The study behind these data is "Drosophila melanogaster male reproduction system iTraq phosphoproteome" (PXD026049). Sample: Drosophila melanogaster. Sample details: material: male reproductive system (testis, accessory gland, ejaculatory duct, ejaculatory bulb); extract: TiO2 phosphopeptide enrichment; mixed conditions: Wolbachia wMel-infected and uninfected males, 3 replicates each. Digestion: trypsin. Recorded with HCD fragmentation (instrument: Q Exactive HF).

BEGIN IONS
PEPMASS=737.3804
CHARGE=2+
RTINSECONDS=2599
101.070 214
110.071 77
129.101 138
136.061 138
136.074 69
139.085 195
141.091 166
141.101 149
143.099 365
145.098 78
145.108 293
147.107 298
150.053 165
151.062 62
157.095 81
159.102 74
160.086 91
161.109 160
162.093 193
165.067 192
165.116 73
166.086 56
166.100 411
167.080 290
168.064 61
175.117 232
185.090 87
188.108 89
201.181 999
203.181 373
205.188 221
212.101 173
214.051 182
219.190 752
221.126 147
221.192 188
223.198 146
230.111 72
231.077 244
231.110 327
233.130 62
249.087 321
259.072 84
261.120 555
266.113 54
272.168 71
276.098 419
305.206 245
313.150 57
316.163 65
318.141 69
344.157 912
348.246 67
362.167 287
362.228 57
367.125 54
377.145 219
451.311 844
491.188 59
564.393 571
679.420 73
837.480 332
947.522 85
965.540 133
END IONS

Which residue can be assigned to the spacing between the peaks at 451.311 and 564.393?
Observed difference: 113.082. Matching residue: leucine or isoleucine (L/I). Residue mass: 113.084.

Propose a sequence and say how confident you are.
  (+42.01)-AFTM(+15.99)QTGDLK(+304.21) (99%)

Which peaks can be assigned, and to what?
451.311 is y1, 564.393 is y2, 679.420 is y3, 837.480 is y5, 965.540 is y6, 261.120 is b2, 362.167 is b3, 947.522 is y6-18, 344.157 is b3-18, 491.188 is b4-18, 377.145 is int(TM(+15.99)Q), 101.070 is immonium Q, 305.206 is cleaved tag